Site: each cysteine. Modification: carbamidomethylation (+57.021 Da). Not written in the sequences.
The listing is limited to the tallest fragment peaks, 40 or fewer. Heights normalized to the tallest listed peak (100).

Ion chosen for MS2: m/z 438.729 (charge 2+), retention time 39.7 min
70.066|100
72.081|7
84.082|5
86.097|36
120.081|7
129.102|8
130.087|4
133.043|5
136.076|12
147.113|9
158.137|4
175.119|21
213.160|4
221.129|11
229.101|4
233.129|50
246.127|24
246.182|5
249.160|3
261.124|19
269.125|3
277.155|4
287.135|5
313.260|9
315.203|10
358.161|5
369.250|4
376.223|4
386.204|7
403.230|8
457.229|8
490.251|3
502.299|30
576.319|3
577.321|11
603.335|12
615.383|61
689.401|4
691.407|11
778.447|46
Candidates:
- CILDEVK - near certain
Monoisotopic mass: 875.4423 Da
Share of listed intensity explained: 20%
Bonds covered: 4 of 6
Protein: UDP-N-acetylenolpyruvoylglucosamine reductase (murB, A0A0B7GRS9)
Location: 167-173
Measured neutral mass: 875.443 Da
Order not shown by the fragments: C1-I2, D4-E5
Ions assigned: 147.113: y1, 246.182: y2, 490.251: y4, 603.335: y5, 129.102: y1-H2O, 130.087: y1-NH3, 133.043: a1, 246.127: a2, 72.081: V immonium, 84.082: K-NH3 immonium, 86.097: L/I immonium

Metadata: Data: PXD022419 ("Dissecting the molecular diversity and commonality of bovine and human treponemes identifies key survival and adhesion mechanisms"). Experimental condition: organism: Treponema phagedenis; material: cell pellet. Proteolytic enzyme: trypsin. Tandem mass spectra were obtained on Q Exactive.